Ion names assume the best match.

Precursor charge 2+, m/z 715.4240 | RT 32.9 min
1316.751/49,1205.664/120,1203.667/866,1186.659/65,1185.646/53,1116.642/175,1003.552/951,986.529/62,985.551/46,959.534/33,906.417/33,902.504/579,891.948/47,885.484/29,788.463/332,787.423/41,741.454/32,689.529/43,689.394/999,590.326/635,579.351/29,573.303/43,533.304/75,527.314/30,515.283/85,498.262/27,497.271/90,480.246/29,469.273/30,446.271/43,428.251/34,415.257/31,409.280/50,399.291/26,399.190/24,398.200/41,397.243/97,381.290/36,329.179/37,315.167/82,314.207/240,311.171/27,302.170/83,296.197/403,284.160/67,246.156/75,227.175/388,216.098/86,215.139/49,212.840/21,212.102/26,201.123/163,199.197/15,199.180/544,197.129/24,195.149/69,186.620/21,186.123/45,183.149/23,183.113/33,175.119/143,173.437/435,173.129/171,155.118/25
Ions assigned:
175.119: y1
246.156: y2
446.271: y4
533.304: y5
590.326: y6
689.394: y7
788.463: y8
902.504: y9
1003.552: y10
1116.642: y11
1203.667: y12
1316.751: y13
227.175: b2
314.207: b3
741.454: b7
573.303: y6-NH3
885.484: y9-NH3
986.529: y10-NH3
296.197: b3-H2O
409.280: b4-H2O
199.180: a2
173.129: int. LS-CO
183.113: int. LS-H2O
197.129: int. IT-H2O
201.123: int. LS
215.139: int. IT
216.098: int. TN
284.160: int. SIT-H2O
302.170: int. SIT
311.171: int. ITN-H2O
315.167: int. TNV
329.179: int. ITN
415.257: int. LSIT
428.251: int. ITNV
Peptide: ILSITNVVGSSIAR
Match confidence: firm, 99%
Modifications: none
Elemental formula: C62H112N18O20
Theoretical neutral mass: 1428.8300 Da
Precursor mass error: +2.4 ppm
Explained intensity: 82%
Source protein: Glutamine--fructose-6-phosphate aminotransferase [isomerizing] (glmS, Q18CK9)
Location: 371-384
Taxon: Clostridioides difficile
Precursor neutral mass: 1428.833 Da

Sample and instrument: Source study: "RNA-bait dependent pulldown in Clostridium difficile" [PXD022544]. Sample origin: Clostridioides difficile 630. Sample details: strain: 630; material: cell lysate; extract: RNA-bait pull-down eluate (streptavidin beads). The proteins were cleaved with trypsin. Setup: Orbitrap Fusion, HCD.